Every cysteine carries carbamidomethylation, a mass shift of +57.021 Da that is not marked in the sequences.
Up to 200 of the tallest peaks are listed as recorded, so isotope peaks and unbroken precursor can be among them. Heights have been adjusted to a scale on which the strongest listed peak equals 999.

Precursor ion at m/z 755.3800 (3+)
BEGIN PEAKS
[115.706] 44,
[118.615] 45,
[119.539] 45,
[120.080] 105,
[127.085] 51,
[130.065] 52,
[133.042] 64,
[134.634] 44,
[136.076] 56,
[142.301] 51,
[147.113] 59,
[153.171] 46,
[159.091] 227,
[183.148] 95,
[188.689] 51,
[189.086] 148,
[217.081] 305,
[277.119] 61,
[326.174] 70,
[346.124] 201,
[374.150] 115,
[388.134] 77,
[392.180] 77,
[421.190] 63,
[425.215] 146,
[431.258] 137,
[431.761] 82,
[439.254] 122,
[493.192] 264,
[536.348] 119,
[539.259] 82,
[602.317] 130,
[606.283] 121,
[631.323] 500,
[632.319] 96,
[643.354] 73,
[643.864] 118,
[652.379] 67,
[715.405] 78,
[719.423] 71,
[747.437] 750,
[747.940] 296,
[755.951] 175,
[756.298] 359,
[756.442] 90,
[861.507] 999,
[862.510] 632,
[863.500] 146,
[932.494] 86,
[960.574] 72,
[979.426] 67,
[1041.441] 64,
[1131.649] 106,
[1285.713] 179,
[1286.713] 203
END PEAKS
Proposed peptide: SEEFICVNPGGNVPIDLYIK (almost certain, 99%)
Calculated mass: 2263.1195 Da
Precursor error: -0.6 ppm
Explained intensity: 64%
Neutral mass: 2263.118 Da
Order not shown by the fragments: S1-E2, C6-N8, P9-G10, G11-N12, P14-D16, L17-I19
Fragment annotation:
  120.080 Imm-F
  133.042 Imm-C(cam)
  136.076 Imm-Y
  147.113 y(1)
  189.086 a(2)
  217.081 b(2)
  277.119 internal EF
  346.124 b(3)
  374.150 internal CVN
  392.180 internal DLY
  421.190 internal FIC
  425.215 internal PGGNV
  431.258 y(7)^2
  431.761 y(7)^2 iso1
  439.254 internal PIDL
  493.192 b(4)
  536.348 y(4)
  602.317 internal PIDLY
  606.283 b(5)
  643.354 y(12)^2
  715.405 internal PIDLYI
  747.437 y(6)-17
  861.507 y(7)
  862.510 y(7) iso1
  960.574 y(8)
  979.426 b(8)
  1131.649 y(10)
  1285.713 y(12)
  1286.713 y(12) iso1

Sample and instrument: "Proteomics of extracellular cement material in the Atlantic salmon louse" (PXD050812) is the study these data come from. The specimen is from Lepeophtheirus salmonis. Conditions of this sample: material: cement (egg string material); time: adult female; extract: SDS-PAGE gel band at 100 kDa. The sample was digested using trypsin. The measurements used Orbitrap Eclipse as the mass spectrometer and HCD for fragmentation.